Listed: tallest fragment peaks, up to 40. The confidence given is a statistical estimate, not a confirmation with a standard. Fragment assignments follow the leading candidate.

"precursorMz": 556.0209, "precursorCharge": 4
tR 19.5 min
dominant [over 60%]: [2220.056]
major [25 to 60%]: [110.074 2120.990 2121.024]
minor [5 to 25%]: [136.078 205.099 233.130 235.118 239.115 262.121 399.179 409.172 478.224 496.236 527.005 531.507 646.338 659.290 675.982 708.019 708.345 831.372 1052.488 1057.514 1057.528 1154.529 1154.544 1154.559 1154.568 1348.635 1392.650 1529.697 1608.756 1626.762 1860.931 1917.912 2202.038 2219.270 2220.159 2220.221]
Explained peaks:
205.099,y1
262.121,y2
399.179,y3
496.236,y4
659.290,y5
831.372,y7
1154.529,y10
708.019,y18 3+
478.224,y4-H2O
1052.488,y18-H2O 2+
110.074,imm H
136.078,imm Y
Best candidate: VPYGRIYFAGEHTAYPHGW (90%)
Modifications: none
Chemical formula: C107H141N27O26
Precursor error: +0.2 ppm
Matched intensity: 27%
Order not fixed by the main ion series: P2-A9, G10-H12, T13-A14

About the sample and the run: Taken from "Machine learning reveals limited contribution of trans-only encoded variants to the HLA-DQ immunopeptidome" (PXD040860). Species: Homo sapiens. Sample conditions: run type: fraction series; strain: IHW09072; material: HLA-homozygous B lymphoblastoid cells; medium: RPMI with 15% fetal bovine serum and sodium pyruvate; extract: HLA-DQ-bound peptides (SPVL3 antibody affinity eluate); fraction: RP-HPLC fraction 23. The samples were not digested with a protease. The instrument used was TripleTOF 5600.